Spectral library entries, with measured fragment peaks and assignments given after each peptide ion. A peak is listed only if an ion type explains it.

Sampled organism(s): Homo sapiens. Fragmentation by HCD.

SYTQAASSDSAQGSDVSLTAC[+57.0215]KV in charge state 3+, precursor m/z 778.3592
223.1077 86 a2
230.1130 26 internal TQ
246.1817 62 y2
251.1026 52 b2
289.1324 21 internal C[+57.0215]K
301.1512 26 internal TQA
406.2122 74 y3
477.2515 91 y4
533.2378 24 b5-H2O
551.2473 27 b5
578.2991 88 y5
622.2918 22 b6
691.3870 26 y6
709.3093 18 b7
859.4622 21 y8-H2O
877.4748 25 y8
980.3983 23 b10-H2O
992.5049 26 y9
1118.5356 19 y11-H2O
1136.5565 100 y11
1264.6173 21 y12
Estimated probability: 99%

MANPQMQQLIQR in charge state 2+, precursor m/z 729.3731
175.0903 24 a2
175.1192 24 y1
198.1240 9 internal PQ-CO
203.0851 27 b2
226.1189 33 internal PQ
286.1513 6 y2-NH3
303.1782 19 y2
317.1279 19 b3
357.1594 9 internal PQM
416.2615 18 y3
529.3470 17 y4
562.7988 13 y9-NH3^2+
571.3115 41 y9^2+
657.4049 21 y5
768.4391 8 y6-NH3
785.4642 41 y6
899.4792 6 y7-NH3
916.5044 75 y7
1027.5383 12 y8-NH3
1044.5626 27 y8
1124.5919 6 y9-NH3
1141.6160 100 y9
1255.6581 9 y10
Estimated probability: 99%